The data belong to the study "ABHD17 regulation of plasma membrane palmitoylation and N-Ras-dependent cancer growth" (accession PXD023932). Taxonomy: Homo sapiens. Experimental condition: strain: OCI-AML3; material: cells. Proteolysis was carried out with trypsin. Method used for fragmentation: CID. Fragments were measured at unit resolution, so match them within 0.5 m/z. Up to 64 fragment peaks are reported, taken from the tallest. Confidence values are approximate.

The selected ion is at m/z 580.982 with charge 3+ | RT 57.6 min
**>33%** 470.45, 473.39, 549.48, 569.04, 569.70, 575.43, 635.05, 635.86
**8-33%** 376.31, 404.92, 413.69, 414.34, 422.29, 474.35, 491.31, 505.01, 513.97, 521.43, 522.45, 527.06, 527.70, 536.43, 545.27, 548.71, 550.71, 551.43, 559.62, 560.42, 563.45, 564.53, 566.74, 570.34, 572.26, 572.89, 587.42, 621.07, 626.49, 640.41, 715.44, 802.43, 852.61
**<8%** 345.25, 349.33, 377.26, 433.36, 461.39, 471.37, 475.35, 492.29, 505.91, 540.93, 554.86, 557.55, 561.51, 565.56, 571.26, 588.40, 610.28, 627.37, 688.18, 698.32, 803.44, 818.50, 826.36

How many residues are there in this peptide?
Length: 12 residues.

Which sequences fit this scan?
[+229.1629]-AGDHSELSQNPK[+229.1629]
Probability: 0.99

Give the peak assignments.
376.31 [y1], 377.26 [y1 iso1], 404.92 [b6-H2O++], 413.69 [b6++], 470.45 [b7++], 473.39 [y2], 474.35 [y2 iso1], 505.01 [b8-H2O++], 513.97 [b8++ or y7-H2O++], 566.74 [y8++], 569.04 [b9-H2O++], 575.43 [precursor-H2O+++], 587.42 [y3], 610.28 [b4], 635.05 [y9++ or b10++], 715.44 [y4], 802.43 [y5], 826.36 [b6]

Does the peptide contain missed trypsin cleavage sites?
The peptide contains none.

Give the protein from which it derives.
CMRF35-like molecule 8 (CD300A, Q9UGN4), residues 210 to 221.